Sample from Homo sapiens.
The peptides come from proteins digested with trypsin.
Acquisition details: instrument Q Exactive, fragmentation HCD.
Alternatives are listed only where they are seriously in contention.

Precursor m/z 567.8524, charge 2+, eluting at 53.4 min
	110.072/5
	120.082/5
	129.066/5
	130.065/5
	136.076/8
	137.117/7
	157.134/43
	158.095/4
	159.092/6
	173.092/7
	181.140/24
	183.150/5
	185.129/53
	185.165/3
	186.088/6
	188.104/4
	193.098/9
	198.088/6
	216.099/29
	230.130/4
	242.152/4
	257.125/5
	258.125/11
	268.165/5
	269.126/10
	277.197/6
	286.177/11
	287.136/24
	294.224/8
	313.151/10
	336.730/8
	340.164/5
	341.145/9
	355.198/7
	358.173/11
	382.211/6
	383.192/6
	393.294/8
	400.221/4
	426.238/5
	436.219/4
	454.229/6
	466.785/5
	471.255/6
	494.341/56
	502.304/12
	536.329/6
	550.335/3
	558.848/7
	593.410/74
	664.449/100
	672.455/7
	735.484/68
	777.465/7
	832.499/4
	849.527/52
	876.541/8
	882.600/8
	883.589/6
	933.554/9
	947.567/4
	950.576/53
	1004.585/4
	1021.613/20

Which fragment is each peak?
a2 (157.134), internal-AT (173.092), y1 (181.140), b2 (185.129), internal-NA (186.088), internal-TN-CO (188.104), internal-TN-H2O (198.088), internal-TN (216.099), internal-AAV (242.152), internal-NAA (257.125), b3-H2O (268.165), internal-ATN-H2O (269.126), y2-NH3 (277.197), b3 (286.177), internal-ATN (287.136), y2 (294.224), internal-ATNA (358.173), b4-H2O (382.211), b4-NH3 (383.192), y3 (393.294), b4 (400.221), b5-NH3 (454.229), y9-H2O++ (466.785), b5 (471.255), y4 (494.341), y10-H2O++ (502.304), parent-H2O++ (558.848), y5 (593.410), y6 (664.449), y7 (735.484), y8-NH3 (832.499), y8 (849.527), y9-NH3 (933.554), y9 (950.576), y10-NH3 (1004.585), y10 (1021.613)

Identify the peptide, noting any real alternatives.
LATNAAVTVLR(+6) [secure]

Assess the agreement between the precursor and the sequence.
Compared with the calculated m/z (567.8505), the error amounts to +3.4 ppm.

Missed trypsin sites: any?
None were missed.

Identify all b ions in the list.
b2, b3, b4 and b5.

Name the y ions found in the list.
y1, y2, y3, y4, y5, y6, y7, y8, y9 and y10.